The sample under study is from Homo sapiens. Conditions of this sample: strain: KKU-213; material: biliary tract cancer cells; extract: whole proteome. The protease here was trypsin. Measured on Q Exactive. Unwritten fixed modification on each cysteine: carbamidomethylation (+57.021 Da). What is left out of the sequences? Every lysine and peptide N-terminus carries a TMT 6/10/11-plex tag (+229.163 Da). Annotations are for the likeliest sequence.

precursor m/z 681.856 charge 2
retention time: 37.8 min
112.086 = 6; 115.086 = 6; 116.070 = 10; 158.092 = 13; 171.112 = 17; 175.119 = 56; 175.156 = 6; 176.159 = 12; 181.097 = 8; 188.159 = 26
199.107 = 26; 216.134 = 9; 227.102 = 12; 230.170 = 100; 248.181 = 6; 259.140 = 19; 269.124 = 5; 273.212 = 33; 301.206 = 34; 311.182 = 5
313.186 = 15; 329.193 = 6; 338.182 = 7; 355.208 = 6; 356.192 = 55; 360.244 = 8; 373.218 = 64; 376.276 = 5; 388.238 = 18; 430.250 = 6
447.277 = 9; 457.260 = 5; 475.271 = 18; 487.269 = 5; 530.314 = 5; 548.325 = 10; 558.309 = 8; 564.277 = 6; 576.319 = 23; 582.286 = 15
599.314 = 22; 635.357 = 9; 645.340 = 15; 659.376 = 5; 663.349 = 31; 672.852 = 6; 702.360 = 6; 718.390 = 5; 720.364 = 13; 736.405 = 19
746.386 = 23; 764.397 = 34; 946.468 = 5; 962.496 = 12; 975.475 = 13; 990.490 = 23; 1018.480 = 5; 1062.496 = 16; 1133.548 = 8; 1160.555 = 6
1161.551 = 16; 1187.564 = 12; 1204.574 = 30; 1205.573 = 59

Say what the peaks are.
175.119 y1, 373.218 y3, 599.314 y5, 975.475 y9, 1062.496 y10, 301.206 b1, 388.238 b2, 475.271 b3, 576.319 b4, 663.349 b5, 764.397 b6, 990.490 b8, 158.092 y1-NH3, 259.140 y2-NH3, 355.208 y3-H2O, 356.192 y3-NH3, 582.286 y5-NH3, 457.260 b3-H2O, 558.309 b4-H2O, 645.340 b5-H2O, 746.386 b6-H2O, 273.212 a1, 360.244 a2, 447.277 a3, 548.325 a4, 635.357 a5, 736.405 a6, 962.496 a8, 672.852 prec-H2O 2+, 171.112 internal-TP-CO, 181.097 internal-TP-H2O, 199.107 internal-TP, 227.102 internal-PE, 112.086 immonium R-NH3, 230.170 cleaved tag

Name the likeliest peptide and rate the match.
ASSTSTPEPTR
Probability correct: 99%
Close rivals: n/a

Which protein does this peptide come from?
Protein enabled homolog (ENAH, Q8N8S7), residues 484 to 494.

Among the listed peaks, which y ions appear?
y1, y3, y5, y9 and y10.